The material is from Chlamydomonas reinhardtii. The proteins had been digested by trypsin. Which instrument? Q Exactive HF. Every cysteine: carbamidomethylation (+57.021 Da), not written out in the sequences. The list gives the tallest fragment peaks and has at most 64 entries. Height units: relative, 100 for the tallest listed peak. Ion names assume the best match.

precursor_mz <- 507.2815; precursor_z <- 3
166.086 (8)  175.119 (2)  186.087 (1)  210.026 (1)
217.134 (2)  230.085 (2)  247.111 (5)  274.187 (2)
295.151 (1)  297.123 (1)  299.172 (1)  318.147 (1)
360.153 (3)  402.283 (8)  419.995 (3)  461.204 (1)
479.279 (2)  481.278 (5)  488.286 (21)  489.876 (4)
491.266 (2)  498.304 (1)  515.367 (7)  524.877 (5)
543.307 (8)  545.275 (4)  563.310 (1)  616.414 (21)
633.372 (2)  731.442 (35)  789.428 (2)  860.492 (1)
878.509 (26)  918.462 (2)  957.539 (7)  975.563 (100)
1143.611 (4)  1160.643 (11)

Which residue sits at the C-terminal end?
Arginine (R)

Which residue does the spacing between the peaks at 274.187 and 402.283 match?
The difference is 128.096, which corresponds to lysine (K), residue mass 128.095.

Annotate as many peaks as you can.
| m/z | ion |
|---|---|
| 175.119 | y1 +R |
| 274.187 | y2 +V |
| 402.283 | y3 +K |
| 515.367 | y4 +I |
| 616.414 | y5 +T |
| 731.442 | y6 +D |
| 878.509 | y7 +F |
| 975.563 | y8 +P |
| 488.286 | y8++ |
| 1160.643 | y10 +GQ |
| 247.111 | b2 +VM[Oxidation] |
| 545.275 | b5 +IGQ |
| 860.492 | y7-H2O |
| 479.279 | y8-H2O++ |
| 543.307 | y9-H2O++ |
| 1143.611 | y10-NH3 |
| 481.278 | b5-CH4SO |
| 186.087 | int. GQ |
| 299.172 | int. IGQ |
| 318.147 | int. M[Oxidation]IG |
| 360.153 | int. PFD |
| 461.204 | int. PFDT |

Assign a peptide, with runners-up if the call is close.
VM[Oxidation]IGQPFDTIKVR, almost certain, 99%

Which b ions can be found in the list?
b2 and b5.

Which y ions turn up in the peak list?
y1, y2, y3, y4, y5, y6, y7, y8 and y10.

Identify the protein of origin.
Uncharacterized protein (CHLRE_04g223300v5, A8IT08), residues 39 to 51 (shared; other genes: 2).

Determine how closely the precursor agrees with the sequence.
Compared with the calculated m/z (507.2816), the error amounts to -0.1 ppm.